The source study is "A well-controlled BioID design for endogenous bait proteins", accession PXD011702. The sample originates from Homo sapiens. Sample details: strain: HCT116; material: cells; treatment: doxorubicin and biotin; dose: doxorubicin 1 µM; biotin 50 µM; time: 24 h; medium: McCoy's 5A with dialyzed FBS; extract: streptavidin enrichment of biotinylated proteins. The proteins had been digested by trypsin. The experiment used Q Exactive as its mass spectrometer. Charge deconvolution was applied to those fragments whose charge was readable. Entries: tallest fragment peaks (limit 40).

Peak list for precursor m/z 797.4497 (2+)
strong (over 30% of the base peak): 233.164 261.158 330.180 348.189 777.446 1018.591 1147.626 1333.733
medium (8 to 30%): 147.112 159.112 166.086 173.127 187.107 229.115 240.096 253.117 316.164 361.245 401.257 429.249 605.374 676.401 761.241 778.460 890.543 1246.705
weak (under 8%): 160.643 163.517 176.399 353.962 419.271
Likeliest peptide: LFSVEQITAMLLTK, almost certain
Modified residues: none
Monoisotopic mass: 1592.8848 Da
Backbone bonds with an ion: 10 of 13
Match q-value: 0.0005
Protein: Heat shock protein 105 kDa (HSPH1, Q92598)
Protein positions: 111-124
Taxon: Homo sapiens
Termini: one end was not made by the enzyme
Residues whose order the peaks leave open: L1-F2, M10-L11, L12-T13
Assignments: y(1) = 147.112 | SV-CO internal = 159.112 | SV internal = 187.107 | VE internal = 229.115 | a(2) = 233.164 | b(2) = 261.158 | AML internal = 316.164 | b(3)-H2O = 330.180 | b(3) = 348.189 | y(3) = 361.245 | b(4)-H2O = 429.249 | y(5) = 605.374 | y(6) = 676.401 | y(7) = 777.446 | y(8) = 890.543 | y(9) = 1018.591 | y(10) = 1147.626 | y(11) = 1246.705 | y(12) = 1333.733